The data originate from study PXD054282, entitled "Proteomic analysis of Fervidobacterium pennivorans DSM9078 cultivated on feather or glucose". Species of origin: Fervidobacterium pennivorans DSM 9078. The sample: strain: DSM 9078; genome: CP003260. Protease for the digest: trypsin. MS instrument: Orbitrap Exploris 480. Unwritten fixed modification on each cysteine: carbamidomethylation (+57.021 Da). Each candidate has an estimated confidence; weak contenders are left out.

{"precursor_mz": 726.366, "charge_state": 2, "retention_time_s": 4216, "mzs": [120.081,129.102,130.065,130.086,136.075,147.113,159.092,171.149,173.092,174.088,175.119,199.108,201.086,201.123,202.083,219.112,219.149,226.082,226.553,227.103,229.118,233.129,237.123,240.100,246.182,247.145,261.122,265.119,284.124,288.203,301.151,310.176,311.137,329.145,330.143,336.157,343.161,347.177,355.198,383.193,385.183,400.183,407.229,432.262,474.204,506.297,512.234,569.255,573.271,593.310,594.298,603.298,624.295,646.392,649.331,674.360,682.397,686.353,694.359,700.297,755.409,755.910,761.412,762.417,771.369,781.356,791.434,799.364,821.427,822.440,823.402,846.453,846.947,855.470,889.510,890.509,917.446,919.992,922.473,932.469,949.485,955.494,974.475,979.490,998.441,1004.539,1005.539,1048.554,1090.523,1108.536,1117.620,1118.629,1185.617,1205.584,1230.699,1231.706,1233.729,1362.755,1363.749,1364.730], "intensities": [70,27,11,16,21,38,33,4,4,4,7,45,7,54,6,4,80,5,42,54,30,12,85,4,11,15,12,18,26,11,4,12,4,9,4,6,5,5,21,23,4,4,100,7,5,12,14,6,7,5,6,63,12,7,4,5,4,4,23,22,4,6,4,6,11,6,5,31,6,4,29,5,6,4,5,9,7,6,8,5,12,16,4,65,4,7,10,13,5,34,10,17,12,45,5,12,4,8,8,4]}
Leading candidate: FVPEGVEGMVPYK
Posterior probability: 99%
Formula: C68H102N14O19S
Bonds covered: 10 of 12
Protein match: Inosine-5'-monophosphate dehydrogenase (guaB, H9UAF1)
Position in protein: 428-440
Organism: Fervidobacterium pennivorans
Precursor neutral mass: 1450.717 Da
Annotated peaks: 407.229: y3; 219.149: a2; 120.081: imm F; 979.490: y9; 603.298: y11++; 1205.584: y11; 147.113: y1; 1108.536: y10; 823.402: y7; 129.102: y1-H2O; 284.124: int(PEG); 383.193: int(VPEG); 694.359: y6; 136.075: imm Y; 130.086: y1-NH3; 247.145: b2; 512.234: int(PEGVE); 506.297: y4; 310.176: y2; 922.473: y8; 594.298: y11-H2O++; 569.255: int(PEGVEG); 1090.523: y10-H2O
Probably co-isolated: VENSGSETWHVQFNQWVK, 3+, precursor 725.68. Ions: 229.118: b2; 246.182: y2; 343.161: b3; 432.262: y3; 674.360: y5; 821.427: y6; 949.485: y7; 1048.554: y8; 1185.617: y9